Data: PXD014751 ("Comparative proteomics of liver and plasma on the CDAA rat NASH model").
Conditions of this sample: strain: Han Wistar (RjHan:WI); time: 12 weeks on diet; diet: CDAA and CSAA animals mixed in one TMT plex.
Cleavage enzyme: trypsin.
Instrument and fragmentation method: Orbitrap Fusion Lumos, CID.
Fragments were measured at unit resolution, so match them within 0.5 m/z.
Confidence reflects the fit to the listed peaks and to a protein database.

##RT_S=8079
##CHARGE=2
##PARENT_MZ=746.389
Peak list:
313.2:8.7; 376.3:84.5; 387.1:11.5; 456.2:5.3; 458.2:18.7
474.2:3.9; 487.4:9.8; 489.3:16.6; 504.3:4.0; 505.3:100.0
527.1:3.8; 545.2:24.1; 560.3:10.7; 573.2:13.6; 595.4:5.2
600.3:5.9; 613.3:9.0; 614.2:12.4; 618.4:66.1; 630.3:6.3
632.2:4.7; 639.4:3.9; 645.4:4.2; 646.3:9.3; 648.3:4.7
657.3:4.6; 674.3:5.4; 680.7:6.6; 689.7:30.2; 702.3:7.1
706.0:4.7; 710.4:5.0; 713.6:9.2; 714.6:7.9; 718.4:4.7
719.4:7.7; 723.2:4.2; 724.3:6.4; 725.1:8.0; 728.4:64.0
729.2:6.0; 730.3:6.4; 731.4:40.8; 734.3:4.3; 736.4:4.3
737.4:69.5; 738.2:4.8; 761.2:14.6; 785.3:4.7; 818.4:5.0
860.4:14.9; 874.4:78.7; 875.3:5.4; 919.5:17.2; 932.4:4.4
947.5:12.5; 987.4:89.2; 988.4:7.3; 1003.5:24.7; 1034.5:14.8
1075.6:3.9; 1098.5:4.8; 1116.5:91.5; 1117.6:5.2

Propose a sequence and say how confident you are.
{"[Acetyl]-ASEGASSEIIEK[TMT6plex]": 0.99}

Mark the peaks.
505.3 is y2, 1116.5 is b11, 987.4 is b10, 376.3 is y1, 874.4 is b9, 737.4 is precursor-H2O++, 618.4 is y3, 731.4 is y4, 689.7 is y11++, 545.2 is b6, 458.2 is b5, 860.4 is y5, 1034.5 is y7, 761.2 is b8, 947.5 is y6, 614.2 is b7-H2O, 387.1 is b4, 487.4 is y2-H2O, 646.3 is y10++, 988.4 is b10 iso1, 600.3 is y3-H2O, 875.3 is b9 iso1, 1117.6 is b11 iso1, 1098.5 is b11-H2O, 632.2 is b7, 527.1 is b6-H2O